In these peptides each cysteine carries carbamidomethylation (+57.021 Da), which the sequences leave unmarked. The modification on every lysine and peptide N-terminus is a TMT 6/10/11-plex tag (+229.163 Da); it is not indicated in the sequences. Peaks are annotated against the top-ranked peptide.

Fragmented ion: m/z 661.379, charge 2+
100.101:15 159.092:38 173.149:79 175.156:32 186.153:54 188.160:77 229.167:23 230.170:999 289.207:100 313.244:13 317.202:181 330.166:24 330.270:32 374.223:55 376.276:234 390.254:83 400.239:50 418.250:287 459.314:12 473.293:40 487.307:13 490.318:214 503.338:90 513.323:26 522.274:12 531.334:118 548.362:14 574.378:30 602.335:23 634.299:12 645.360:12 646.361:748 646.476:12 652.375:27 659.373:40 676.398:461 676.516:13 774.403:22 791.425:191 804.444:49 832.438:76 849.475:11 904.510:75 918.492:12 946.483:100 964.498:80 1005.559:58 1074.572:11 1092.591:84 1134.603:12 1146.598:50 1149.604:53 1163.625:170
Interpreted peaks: 376.28 = y1 +K, 490.32 = y2 +N, 676.40 = y3 +W, 791.43 = y4 +D, 904.51 = y5 +I, 1005.56 = y6 +T, 317.20 = b1 +S, 418.25 = b2 +T, 531.33 = b3 +I, 646.36 = b4 +D, 832.44 = b5 +W, 946.48 = b6 +N, 473.29 = y2-NH3, 659.37 = y3-NH3, 774.40 = y4-NH3, 400.24 = b2-H2O, 513.32 = b3-H2O, 289.21 = a1, 390.25 = a2, 503.34 = a3, 804.44 = a5, 918.49 = a6, 652.38 = p-H2O^2, 330.17 = int. TID, 159.09 = W immonium, 230.17 = tag ion
Top candidate: STIDWNK - confident, 99%
Mods: only the fixed ones; Molecular formula: C54[13C]8H98N12[15N]2O17; Bond coverage: 6 of 6; Termini: one end was not made by the enzyme; Order taken from the database: none

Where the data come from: Organism: Homo sapiens. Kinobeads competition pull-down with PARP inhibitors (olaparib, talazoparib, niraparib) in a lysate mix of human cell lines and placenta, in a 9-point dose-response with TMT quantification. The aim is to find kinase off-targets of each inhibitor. The protease used was trypsin.